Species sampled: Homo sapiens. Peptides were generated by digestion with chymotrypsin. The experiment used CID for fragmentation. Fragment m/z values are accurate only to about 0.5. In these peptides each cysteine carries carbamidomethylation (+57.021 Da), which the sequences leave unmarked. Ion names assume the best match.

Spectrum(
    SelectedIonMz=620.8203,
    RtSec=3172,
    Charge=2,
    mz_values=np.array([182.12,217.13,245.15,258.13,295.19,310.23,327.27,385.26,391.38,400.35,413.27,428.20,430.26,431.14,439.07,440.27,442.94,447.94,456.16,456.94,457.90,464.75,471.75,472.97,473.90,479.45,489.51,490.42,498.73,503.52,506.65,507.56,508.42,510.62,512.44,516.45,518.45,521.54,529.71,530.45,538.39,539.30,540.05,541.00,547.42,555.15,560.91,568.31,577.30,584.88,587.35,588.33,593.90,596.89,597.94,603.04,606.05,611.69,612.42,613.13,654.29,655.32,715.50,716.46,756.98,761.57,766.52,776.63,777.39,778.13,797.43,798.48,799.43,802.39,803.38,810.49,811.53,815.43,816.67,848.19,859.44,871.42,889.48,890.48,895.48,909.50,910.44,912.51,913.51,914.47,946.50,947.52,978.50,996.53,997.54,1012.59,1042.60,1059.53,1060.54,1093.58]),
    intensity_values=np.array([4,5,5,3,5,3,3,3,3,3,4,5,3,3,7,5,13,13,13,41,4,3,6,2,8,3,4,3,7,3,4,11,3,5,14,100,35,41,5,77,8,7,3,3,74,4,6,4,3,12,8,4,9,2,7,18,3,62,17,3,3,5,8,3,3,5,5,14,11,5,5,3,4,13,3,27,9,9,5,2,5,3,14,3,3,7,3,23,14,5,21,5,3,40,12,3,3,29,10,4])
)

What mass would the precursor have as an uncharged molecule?
The expression (m/z − 1.00728) × 2 evaluates to 1239.626 Da.

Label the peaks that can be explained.
* 182.12 = y1 +Y
* 295.19 = y2 +L
* 654.29 = y6
* 810.49 = y7 +R
* 909.50 = y8 +V
* 996.53 = y9 +S
* 1093.58 = y10 +P
* 547.42 = y10++
* 245.15 = b2 +FP
* 587.35 = b5 +SVR
* 715.50 = b6 +Q
* 802.39 = b7 +S
* 889.48 = b8 +S
* 946.50 = b9 +G
* 473.90 = b9++
* 1059.53 = b10 +L
* 530.45 = b10++
* 978.50 = y9-H2O
* 413.27 = b4-H2O
* 871.42 = b8-H2O
* 1042.60 = b10-NH3
* 217.13 = a2
* 611.69 = prec-H2O++
* 588.33 = b5 isotope
* 716.46 = b6 isotope
* 803.38 = b7 isotope
* 811.53 = y7 isotope
* 890.48 = b8 isotope
* 910.44 = y8 isotope
* 947.52 = b9 isotope
* 997.54 = y9 isotope
* 1060.54 = b10 isotope

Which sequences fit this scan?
{"FPSVRQSSGLY": "99%"}